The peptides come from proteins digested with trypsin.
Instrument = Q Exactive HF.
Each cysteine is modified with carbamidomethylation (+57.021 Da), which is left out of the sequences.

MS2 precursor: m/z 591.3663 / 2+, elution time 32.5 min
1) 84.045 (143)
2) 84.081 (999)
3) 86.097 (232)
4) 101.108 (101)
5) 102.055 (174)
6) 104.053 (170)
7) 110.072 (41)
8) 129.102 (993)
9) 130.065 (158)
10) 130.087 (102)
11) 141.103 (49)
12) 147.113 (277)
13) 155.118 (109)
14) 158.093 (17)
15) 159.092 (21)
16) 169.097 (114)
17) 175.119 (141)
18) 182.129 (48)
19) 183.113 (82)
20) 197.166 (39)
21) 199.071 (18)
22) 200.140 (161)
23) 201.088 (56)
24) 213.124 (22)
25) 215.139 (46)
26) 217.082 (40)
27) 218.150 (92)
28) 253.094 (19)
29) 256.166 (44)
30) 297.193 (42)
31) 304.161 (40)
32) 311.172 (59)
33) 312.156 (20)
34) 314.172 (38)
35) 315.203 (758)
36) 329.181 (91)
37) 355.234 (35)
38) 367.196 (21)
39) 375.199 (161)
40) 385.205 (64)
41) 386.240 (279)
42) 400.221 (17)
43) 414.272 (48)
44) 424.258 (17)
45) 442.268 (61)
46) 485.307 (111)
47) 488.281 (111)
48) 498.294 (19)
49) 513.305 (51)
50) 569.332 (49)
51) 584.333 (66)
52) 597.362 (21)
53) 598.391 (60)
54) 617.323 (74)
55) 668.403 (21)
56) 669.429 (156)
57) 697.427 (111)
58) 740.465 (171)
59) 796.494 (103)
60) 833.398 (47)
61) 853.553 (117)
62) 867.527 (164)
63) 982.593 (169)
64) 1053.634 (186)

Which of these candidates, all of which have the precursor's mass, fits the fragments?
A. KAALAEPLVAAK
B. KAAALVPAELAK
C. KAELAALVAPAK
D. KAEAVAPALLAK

Option C: KAELAALVAPAK.

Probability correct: 99%
Explained peaks:
ion	m/z
imm. E-H2O	84.045
imm. K-NH3	84.081
imm. L/I	86.097
a1	101.108
imm. E	102.055
y1-H2O	129.102
y1-NH3	130.087
internal AP-CO	141.103
y1	147.113
internal AP	169.097
b2-H2O	182.129
b2-NH3	183.113
b2	200.140
internal AE	201.088
y2	218.150
internal LAA	256.166
y3-H2O	297.193
b3-H2O	311.172
b3-NH3	312.156
internal AEL	314.172
y3	315.203
b3	329.181
internal AALV	355.234
internal AELA	385.205
y4	386.240
a4	414.272
b4-H2O	424.258
b4	442.268
y5	485.307
b5	513.305
b6	584.333
y6	598.391
y7	669.429
b7	697.427
y8	740.465
b8	796.494
y9	853.553
b9	867.527
y10	982.593
y11	1053.634